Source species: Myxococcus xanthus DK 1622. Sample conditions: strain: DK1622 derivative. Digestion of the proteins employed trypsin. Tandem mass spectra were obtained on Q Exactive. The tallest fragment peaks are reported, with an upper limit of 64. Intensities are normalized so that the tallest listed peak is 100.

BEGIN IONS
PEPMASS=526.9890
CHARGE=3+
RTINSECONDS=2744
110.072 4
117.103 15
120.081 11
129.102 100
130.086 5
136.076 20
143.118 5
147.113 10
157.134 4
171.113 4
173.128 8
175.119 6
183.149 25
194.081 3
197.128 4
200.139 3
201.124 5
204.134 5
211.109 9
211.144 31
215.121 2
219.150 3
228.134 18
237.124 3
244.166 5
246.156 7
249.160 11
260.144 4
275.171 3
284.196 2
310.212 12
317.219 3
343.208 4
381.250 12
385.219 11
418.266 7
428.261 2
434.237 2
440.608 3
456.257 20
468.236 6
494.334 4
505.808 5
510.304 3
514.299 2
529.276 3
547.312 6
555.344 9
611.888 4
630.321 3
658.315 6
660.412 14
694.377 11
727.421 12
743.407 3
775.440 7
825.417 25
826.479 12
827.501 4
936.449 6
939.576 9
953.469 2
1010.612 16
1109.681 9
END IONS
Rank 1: MKPLVAIVGRPNVGK
Probability: 99%
Theoretical neutral mass: 1577.9440 Da | Error: +0.8 ppm | Explained intensity: 38% | Bond coverage: 9 of 14 | Protein match: GTPase Der (der, Q1D5X5) | Position in protein: 1-15 | Order taken from the database: M1-K2, I7-V8, G9-R10, P11-V13
Peaks accounted for: y1 = 147.11, y2 = 204.13, y5 = 514.30, y7 = 727.42, y9 = 939.58, y10 = 1010.61, y10^2+ = 505.81, y11 = 1109.68, y11^2+ = 555.34, y12^2+ = 611.89, y13^2+ = 660.41, y13^3+ = 440.61, b2 = 260.14, y1-18 = 129.10, y1-17 = 130.09, int. LVA = 284.20, int. PLVA = 381.25, int. PLVAI = 494.33
Likely also present: VPLLTPADAR, 2+, precursor 526.81. Ions: y1 = 175.12, b2 = 197.13, y2 = 246.16, b3 = 310.21, y5 = 529.28, y6 = 630.32, y7 = 743.41